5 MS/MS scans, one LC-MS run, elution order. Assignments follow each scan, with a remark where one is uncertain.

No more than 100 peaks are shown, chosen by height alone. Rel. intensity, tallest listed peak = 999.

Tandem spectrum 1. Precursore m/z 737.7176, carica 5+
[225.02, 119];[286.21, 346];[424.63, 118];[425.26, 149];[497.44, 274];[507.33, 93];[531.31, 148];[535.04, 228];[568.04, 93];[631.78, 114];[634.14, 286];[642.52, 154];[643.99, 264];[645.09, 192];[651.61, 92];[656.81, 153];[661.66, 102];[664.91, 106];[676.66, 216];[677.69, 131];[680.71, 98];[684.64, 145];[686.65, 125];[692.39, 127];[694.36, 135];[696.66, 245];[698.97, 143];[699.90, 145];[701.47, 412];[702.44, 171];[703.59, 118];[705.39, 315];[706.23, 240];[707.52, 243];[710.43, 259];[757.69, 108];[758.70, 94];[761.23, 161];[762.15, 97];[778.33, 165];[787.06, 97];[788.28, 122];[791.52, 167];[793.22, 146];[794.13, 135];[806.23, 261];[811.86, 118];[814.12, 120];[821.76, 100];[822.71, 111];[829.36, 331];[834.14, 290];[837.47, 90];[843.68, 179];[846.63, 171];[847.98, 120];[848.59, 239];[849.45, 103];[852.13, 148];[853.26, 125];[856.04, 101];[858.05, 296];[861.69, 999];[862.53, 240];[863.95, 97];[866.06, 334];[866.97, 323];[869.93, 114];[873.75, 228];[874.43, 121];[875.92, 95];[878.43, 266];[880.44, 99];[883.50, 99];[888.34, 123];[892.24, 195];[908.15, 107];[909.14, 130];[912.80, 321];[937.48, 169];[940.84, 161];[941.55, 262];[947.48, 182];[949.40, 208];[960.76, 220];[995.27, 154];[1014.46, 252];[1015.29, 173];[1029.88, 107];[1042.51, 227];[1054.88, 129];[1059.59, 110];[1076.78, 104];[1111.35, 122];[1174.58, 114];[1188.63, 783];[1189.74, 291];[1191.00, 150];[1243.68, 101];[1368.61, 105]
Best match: SHQSSYGQ(+0.98)HGSGSSQSSGYGQHGSSSGQTFGFGQHR [0.25]; or SHQ(+0.98)SSYGQHGSGSSQSSGYGQHGSSSGQTFGFGQHR [0.25]; or SHQSSYGQHGSGSSQSSGYGQHGSSSGQTFGFGQHR as its M+1 isotope [0.15]; or SHQSSYGQHGSGSSQSSGYGQHGSSSGQ(+0.98)TFGFGQHR [0.10]; or none of these [0.25]
What each peak is, taking the likeliest candidate:
* 497.44 = y4
* 507.33 = b9^2+
* 651.61 = b13^2+
* 701.47 = y6
* 702.44 = y6 13C
* 848.59 = y7
* 849.45 = y7 13C
* 874.43 = b18^2+
* 912.80 = b28^3+
* 949.40 = y8
* 1059.59 = y9-H2O
* 1368.61 = b28^2+

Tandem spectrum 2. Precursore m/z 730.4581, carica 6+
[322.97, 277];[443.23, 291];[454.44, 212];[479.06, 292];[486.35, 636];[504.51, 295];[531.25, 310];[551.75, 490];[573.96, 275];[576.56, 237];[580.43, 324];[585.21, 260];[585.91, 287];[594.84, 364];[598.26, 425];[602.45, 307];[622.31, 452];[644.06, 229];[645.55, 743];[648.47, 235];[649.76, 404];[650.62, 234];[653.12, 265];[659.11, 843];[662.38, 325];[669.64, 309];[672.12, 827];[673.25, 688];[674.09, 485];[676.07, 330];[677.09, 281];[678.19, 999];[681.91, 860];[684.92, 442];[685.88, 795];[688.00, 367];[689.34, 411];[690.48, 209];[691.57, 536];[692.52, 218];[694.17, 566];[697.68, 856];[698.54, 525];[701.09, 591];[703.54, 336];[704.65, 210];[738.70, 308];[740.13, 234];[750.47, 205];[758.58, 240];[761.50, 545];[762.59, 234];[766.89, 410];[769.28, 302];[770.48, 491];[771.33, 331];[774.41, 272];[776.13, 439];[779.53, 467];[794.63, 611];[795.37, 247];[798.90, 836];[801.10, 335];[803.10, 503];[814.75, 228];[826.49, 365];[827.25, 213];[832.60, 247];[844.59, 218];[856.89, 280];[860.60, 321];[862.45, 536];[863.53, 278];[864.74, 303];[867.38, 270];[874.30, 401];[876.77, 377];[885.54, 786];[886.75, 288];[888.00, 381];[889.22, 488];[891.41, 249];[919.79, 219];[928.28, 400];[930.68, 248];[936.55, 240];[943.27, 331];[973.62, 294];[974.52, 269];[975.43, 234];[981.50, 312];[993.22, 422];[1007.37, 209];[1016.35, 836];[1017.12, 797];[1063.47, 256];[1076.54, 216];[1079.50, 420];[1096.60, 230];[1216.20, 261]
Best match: RTLDHDRC(+57.02)DQHTDC(+57.02)YSC(+57.02)TANTNDC(+57.02)HWC(+57.02)NDHC(+57.02)VPR as its M+1 isotope [0.35]; or RTLDHDRC(+57.02)DQHTDC(+57.02)YSC(+57.02)TANTNDC(+57.02)HWC(+57.02)N(+0.98)DHC(+57.02)VPR [0.05]; or none of these [0.60]
The extra dalton could be deamidation or an isotope peak.
What each peak is, taking the likeliest candidate:
* 486.35 = b4
* 531.25 = y4
* 585.21 = b9^2+

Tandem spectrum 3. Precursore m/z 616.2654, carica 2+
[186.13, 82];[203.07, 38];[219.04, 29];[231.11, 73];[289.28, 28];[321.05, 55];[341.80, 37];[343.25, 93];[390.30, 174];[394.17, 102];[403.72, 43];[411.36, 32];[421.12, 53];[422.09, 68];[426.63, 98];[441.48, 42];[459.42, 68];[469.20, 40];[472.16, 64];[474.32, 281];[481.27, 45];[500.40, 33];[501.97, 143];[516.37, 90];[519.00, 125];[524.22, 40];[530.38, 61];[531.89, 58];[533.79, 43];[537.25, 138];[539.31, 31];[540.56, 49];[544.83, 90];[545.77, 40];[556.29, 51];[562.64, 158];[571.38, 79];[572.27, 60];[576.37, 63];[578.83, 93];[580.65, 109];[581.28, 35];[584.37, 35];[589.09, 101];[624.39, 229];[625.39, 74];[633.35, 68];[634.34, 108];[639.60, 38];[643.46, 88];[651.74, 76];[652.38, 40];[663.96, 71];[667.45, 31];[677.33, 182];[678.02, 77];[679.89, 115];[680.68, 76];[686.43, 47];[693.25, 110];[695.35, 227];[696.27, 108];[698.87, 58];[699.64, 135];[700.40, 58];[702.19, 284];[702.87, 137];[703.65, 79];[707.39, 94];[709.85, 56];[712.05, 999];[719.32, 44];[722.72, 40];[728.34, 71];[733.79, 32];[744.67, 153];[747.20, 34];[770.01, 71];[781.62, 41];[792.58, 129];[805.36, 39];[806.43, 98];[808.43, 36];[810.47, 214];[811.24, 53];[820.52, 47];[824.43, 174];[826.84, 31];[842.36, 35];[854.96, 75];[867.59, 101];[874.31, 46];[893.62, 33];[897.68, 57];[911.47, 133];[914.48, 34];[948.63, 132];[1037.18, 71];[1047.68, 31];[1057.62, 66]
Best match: (+27.99)-EYTDASFTNR [0.85]; or none of these [0.15]
Theoretical neutral mass: 1230.5153 Da
Error: +0.8 ppm
Organism: Homo sapiens
Order not shown by the fragments: E1-Y2, D4-A5, S6-F7, N9-R10
What each peak is:
* 289.28 = y2
* 390.30 = y3
* 394.17 = a3
* 537.25 = b4 or y4
* 624.39 = y5
* 625.39 = y5 13C
* 677.33 = b6-H2O
* 695.35 = b6 or y6
* 810.47 = y7
* 824.43 = b7-H2O
* 842.36 = b7
* 911.47 = y8

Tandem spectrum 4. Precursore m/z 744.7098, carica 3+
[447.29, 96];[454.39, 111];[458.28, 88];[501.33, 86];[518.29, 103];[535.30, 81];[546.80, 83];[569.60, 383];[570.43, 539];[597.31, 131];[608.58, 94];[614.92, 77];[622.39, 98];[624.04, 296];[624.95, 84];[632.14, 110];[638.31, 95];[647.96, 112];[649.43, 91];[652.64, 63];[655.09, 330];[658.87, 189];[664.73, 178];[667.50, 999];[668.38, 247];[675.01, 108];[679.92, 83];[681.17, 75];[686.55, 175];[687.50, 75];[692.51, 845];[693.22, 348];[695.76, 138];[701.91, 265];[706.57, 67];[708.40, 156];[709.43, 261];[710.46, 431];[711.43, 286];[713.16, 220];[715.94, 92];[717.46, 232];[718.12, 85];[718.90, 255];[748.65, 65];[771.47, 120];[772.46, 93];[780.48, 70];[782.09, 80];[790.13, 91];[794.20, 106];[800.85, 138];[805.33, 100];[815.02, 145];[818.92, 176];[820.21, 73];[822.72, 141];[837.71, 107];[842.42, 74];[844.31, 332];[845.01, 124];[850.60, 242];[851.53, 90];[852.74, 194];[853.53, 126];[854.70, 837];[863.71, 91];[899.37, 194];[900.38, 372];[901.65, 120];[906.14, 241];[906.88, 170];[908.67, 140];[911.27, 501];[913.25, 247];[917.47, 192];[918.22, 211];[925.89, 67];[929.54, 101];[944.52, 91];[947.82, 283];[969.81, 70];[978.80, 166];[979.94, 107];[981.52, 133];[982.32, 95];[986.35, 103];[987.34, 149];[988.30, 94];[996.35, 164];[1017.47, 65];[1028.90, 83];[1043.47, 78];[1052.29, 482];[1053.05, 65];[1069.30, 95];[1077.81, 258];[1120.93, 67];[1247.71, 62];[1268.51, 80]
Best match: (+27.99)-ELKEQQDSPGNKDFLQSLK [0.85]; or none of these [0.15]
Theoretical neutral mass: 2231.1070 Da
Error: +0.3 ppm
Organism: Homo sapiens
Order not shown by the fragments: E1-L2, E4-D7, P9-G10, N11-K12, D13-L18
What each peak is:
* 546.80 = y9^2+
* 614.92 = y11-H2O^2+
* 624.04 = y11^2+
* 638.31 = b5-H2O
* 655.09 = y17^3+
* 667.50 = y12^2+
* 717.46 = y6-H2O
* 850.60 = y7
* 851.53 = y7 13C
* 899.37 = b7
* 917.47 = y16^2+
* 981.52 = y17^2+
* 986.35 = b8
* 1043.47 = b18^2+

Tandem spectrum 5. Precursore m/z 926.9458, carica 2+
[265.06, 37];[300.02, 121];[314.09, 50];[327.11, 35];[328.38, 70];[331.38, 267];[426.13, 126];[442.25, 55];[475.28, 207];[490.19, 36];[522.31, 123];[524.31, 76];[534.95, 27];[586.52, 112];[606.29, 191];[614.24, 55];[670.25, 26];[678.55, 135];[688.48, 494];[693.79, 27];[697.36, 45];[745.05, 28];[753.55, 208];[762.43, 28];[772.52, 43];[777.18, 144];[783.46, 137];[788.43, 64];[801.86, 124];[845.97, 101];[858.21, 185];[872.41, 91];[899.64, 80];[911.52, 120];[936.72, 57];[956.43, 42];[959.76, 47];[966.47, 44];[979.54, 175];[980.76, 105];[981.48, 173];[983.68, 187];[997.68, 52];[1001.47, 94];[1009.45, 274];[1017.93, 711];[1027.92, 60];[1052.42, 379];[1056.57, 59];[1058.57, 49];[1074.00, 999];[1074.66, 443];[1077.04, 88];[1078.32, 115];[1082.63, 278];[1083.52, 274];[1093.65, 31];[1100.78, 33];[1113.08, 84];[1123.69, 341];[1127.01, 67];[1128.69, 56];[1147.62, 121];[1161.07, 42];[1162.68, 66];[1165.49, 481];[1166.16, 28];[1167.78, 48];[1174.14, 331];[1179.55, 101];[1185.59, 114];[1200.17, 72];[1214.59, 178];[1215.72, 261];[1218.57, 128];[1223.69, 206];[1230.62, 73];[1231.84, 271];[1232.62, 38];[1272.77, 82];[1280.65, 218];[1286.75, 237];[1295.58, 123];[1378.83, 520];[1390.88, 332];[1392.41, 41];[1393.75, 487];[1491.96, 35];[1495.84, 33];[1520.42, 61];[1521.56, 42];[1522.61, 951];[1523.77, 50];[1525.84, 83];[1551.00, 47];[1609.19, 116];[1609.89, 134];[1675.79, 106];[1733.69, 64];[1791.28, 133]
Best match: (+27.99)-ADLFYDVEALDLESPK [0.90]
Theoretical neutral mass: 1851.8778 Da
Error: -0.4 ppm
Organism: Homo sapiens
Order not shown by the fragments: A1-L3, P15-K16
What each peak is:
* 328.38 = b3
* 331.38 = y3
* 442.25 = y4-H2O
* 475.28 = b4
* 688.48 = y6
* 753.55 = b6
* 783.46 = y7-H2O
* 872.41 = y8
* 981.48 = b8
* 983.68 = y9-H2O
* 1001.47 = y9
* 1052.42 = b9
* 1082.63 = y10-H2O
* 1100.78 = y10
* 1147.62 = b10-H2O
* 1165.49 = b10
* 1215.72 = y11
* 1280.65 = b11
* 1378.83 = y12
* 1393.75 = b12
* 1522.61 = b13
* 1523.77 = b13 13C
* 1525.84 = y13
* 1609.89 = b14

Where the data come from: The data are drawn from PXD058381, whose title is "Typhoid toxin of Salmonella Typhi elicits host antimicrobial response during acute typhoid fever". Organism: Homo sapiens. Plasma immunodepleted of 14 abundant proteins (MARS-14), acetone precipitated, S-Trap trypsin digestion; nanoLC (125 min gradient, C18) on Orbitrap Elite, label-free quantification with MaxQuant. Conditions of this sample: material: blood plasma, immunodepleted of 14 abundant proteins. The protease used was trypsin. MS/MS on LTQ Orbitrap Elite, fragmentation by CID. Fragment masses are of low resolution, good to about 0.5 m/z.